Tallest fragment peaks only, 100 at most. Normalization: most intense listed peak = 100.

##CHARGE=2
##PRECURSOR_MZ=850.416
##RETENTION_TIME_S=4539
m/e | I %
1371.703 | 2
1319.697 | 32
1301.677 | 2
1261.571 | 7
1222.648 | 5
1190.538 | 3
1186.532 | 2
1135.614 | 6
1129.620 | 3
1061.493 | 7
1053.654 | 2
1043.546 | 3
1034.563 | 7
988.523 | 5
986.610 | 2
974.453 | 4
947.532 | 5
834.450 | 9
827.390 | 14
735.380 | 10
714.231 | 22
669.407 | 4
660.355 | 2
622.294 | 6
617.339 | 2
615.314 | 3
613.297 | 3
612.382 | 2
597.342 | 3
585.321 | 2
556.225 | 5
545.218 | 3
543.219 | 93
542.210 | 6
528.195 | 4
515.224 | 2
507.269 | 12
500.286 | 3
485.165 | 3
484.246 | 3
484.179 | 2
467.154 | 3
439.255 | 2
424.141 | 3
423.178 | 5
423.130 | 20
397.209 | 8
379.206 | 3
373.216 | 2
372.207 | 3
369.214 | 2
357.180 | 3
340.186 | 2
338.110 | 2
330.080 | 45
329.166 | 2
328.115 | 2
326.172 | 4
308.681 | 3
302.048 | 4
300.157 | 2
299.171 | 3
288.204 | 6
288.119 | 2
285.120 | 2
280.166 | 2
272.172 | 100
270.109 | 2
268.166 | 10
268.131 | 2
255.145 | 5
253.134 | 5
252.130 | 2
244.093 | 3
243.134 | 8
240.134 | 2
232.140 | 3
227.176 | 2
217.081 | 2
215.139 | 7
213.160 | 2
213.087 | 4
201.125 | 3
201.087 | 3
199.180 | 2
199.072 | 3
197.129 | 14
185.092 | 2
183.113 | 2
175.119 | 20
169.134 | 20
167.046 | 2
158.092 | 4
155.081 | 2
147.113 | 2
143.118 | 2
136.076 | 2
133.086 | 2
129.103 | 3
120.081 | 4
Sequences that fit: {"IEPVAESFPDDLDPR": "high"}
PTMs: none
Chemical formula: C75H114N18O27
Explained intensity: 33%
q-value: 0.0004
Protein match: UPF0409 lipoprotein (MSMEI_5270, I7FS93)
Location: 198-212
Protein's organism: Mycolicibacterium smegmatis
Precursor neutral mass: 1698.817 Da
Residues the ladder does not order: I1-E2, P9-D10, L12-D13
Peak identities: 175.119 [y_1], 272.172 [y_2], 500.286 [y_4], 615.314 [y_5], 827.390 [y_7], 974.453 [y_8], 1061.493 [y_9], 1190.538 [y_10], 1261.571 [y_11], 243.134 [b_2], 340.186 [b_3], 439.255 [b_4], 158.092 [y_1-17], 255.145 [y_2-17], 215.139 [a_2], 268.166 [int. PVA], 270.109 [int. AES-18], 288.119 [int. AES], 300.157 [int. VAE], 326.172 [int. EPV], 328.115 [int. PDD], 397.209 [int. EPVA], 556.225 [int. PDDLD], 120.081 [Imm-F]

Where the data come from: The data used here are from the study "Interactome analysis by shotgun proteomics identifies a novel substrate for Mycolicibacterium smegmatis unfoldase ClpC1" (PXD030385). Source species: Mycolicibacterium smegmatis MC2 155. Sample details: strain: MC2155; treatment: anti-FLAG co-immunoprecipitation. Digestion: trypsin. The experiment used Q Exactive as its mass spectrometer.